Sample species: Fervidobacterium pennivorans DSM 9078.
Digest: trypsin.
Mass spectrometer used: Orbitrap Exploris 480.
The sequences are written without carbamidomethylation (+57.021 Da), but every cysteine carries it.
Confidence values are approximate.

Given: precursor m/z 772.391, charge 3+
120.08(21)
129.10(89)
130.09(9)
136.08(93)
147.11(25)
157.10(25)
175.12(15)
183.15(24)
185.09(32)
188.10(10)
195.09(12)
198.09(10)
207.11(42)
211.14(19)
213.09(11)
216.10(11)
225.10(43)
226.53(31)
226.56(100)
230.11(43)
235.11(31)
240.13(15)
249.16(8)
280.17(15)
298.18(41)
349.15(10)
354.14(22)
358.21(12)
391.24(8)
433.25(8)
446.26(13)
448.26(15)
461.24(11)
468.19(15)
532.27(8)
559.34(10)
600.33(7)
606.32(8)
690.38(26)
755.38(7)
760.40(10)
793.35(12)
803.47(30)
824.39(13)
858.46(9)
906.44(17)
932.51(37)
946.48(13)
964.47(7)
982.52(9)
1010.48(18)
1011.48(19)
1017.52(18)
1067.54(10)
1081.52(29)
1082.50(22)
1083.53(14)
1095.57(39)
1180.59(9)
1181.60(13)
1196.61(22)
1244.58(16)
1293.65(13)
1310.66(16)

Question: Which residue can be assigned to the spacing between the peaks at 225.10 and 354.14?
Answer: A gap of 129.04 fits glutamate (E), residue mass 129.04.

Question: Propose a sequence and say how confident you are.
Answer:
1) SHENPDIIKLYEEFLEKPN (99%)

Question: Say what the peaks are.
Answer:
* 120.08 = imm. F
* 136.08 = imm. Y
* 213.09 = y2-NH3
* 225.10 = b2
* 230.11 = y2
* 354.14 = b3
* 358.21 = y3
* 468.19 = b4
* 600.33 = y5
* 793.35 = b7
* 906.44 = b8
* 1017.52 = b9-NH3
* 1083.53 = b18-NH3++
* 1293.65 = b11-NH3
* 1310.66 = b11

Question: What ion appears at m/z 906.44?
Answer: m/z 906.44 is assigned as b8, that is, the first 8 residues (SHENPDII), charge 1+.

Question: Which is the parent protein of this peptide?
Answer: Hydrogenase, Fe-only (Ferpe_0292, H9UA90), residues 538 to 556.

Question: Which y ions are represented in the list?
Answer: y2, y3 and y5.